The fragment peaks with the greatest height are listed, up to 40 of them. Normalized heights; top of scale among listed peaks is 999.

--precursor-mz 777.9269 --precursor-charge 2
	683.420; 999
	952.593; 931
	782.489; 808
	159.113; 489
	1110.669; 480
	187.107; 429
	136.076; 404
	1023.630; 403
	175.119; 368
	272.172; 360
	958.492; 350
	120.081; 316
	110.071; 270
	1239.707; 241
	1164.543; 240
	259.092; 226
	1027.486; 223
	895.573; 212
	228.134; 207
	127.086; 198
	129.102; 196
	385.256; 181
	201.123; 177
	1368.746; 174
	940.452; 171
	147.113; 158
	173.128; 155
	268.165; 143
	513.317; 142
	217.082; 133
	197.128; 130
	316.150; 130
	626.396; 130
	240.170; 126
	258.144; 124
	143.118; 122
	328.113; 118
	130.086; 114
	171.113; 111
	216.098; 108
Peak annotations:
y_1 +R 175.119
y_2 +P 272.172
y_3 +L 385.256
y_4 +Q 513.317
y_5 +L 626.396
y_6 +G 683.420
y_7 +V 782.489
y_8 +L 895.573
y_9 +G 952.593
y_10 +A 1023.630
y_11 +S 1110.669
y_12 +E 1239.707
y_13 +E 1368.746
b_2 +SV 187.107
b_3 +E 316.150
a_2 159.113
int(GL-CO) 143.118
int(GL) 171.113
int(SAG) 216.098
int(ES) 217.082
int(EE) 259.092
Possible identities:
  SVEESAGLVGLQLPR - 0.99
Mods: none
Elemental formula: C67H115N19O23
Monoisotopic mass: 1553.8413 Da
Share of listed intensity explained: 65%
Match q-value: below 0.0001
Source protein: Protein FMC1 homolog (Fmc1, Q9CR13)
Protein's organism: Mus musculus
Precursor neutral mass: 1553.839 Da

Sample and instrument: The sample analysed here came from Mus musculus. Sample details: genotype: wild type. The digest was prepared with trypsin. Fragmentation by HCD; spectra measured on Q Exactive Plus.